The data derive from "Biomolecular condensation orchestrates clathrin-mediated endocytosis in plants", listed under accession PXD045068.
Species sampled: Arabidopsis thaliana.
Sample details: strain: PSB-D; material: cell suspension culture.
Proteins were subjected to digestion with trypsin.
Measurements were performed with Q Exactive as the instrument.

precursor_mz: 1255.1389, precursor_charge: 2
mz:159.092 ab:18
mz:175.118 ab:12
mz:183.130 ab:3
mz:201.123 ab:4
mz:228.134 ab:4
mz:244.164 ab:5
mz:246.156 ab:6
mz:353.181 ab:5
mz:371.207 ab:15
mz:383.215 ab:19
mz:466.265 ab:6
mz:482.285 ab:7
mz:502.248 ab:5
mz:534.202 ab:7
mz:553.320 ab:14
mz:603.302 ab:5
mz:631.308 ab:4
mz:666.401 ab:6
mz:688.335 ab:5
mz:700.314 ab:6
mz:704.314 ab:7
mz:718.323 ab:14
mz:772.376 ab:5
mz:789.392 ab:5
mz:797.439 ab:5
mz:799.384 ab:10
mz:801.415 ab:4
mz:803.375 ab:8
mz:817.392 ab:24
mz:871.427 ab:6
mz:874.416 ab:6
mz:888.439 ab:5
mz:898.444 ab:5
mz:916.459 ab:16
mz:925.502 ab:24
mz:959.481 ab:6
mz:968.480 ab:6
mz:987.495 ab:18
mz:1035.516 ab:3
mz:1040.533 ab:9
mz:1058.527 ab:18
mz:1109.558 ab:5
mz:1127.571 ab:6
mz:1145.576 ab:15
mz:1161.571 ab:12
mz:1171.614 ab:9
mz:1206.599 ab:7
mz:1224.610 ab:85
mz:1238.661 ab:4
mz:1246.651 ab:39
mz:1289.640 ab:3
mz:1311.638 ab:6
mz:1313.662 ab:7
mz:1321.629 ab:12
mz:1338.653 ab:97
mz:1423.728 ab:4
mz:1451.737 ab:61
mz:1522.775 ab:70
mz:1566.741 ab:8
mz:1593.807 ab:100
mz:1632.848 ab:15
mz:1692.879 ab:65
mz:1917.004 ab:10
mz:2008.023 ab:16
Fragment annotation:
175.118 → y1 +R
246.156 → y2 +A
383.215 → y3 +H
482.285 → y4 +V
553.320 → y5 +A
666.401 → y6 +I
797.439 → y7 +M
925.502 → y8 +Q
1040.533 → y9 +D
1127.571 → y10 +S
1224.610 → y11 +P
1338.653 → y12 +N
1451.737 → y13 +I
1522.775 → y14 +A
1593.807 → y15 +A
1692.879 → y16 +V
2008.023 → y19 +TDV
371.207 → b3 +LAW
502.248 → b4 +M
603.302 → b5 +T
718.323 → b6 +D
817.392 → b7 +V
916.459 → b8 +V
987.495 → b9 +A
1058.527 → b10 +A
1171.614 → b11 +I
1109.558 → y10-H2O
1206.599 → y11-H2O
1321.629 → y12-NH3
700.314 → b6-H2O
799.384 → b7-H2O
898.444 → b8-H2O
1566.741 → b15-H2O
789.392 → a7
228.134 → internal-IN
534.202 → internal-WMTD
159.092 → Imm-W
Possible sequences:
1. LAWMTDVVAAINPSDQMIAVHAR [0.99]
Modified residues: none | Chemical formula: C110H177N31O32S2 | Theoretical neutral mass: 2508.2617 Da | Matched intensity: 80%